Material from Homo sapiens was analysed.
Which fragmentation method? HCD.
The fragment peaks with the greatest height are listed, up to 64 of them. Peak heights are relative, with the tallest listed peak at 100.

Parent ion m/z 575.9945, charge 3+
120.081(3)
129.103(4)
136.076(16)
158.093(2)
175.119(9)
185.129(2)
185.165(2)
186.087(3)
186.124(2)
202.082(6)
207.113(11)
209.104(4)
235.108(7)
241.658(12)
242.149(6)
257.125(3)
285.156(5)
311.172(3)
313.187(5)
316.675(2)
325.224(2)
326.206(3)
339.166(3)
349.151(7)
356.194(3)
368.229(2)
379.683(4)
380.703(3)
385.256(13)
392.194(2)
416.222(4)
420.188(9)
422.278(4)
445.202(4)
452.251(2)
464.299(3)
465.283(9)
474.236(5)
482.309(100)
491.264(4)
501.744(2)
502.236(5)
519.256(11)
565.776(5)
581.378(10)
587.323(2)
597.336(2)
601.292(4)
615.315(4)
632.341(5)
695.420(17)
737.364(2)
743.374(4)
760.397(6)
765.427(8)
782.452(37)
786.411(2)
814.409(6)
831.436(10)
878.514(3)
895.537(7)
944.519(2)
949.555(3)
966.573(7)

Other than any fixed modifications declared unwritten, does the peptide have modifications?
Negative.

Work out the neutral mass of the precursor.
Multiplying (m/z − 1.00728) by 3 gives a neutral mass of 1724.962 Da.

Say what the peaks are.
y1 +R 175.119, y3 +PL 385.256, y4 +P 482.309, y4^2+ 241.658, y5 +V 581.378, y6 +N 695.420, y7 +S 782.452, y8 +L 895.537, y9 +A 966.573, b2 +YA 235.108, b3 +N 349.151, b4 +A 420.188, b5 +V 519.256, b6 +L 632.341, b7 +Q 760.397, b8 +A 831.436, b9 +L 944.519, y1-NH3 158.093, y3-NH3 368.229, y4-H2O 464.299, y4-NH3 465.283, y7-NH3 765.427, y8-NH3 878.514, y9-NH3 949.555, b6-NH3 615.315, b7-NH3 743.374, b8-NH3 814.409, a2 207.113, a4 392.194, a5 491.264, int(AL) 185.129, int(AN) 186.087, int(SN) 202.082, int(LQ) 242.149, int(ANA) 257.125, int(NAV) 285.156, int(NVP) 311.172, int(LQA) 313.187, int(ANAV) 356.194, immonium Y 136.076

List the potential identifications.
YANAVLQALSNVPPLR (confidence 99%)

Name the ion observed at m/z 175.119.
The ion observed at m/z 175.119 is y1. It represents the last residue (R), charge 1+.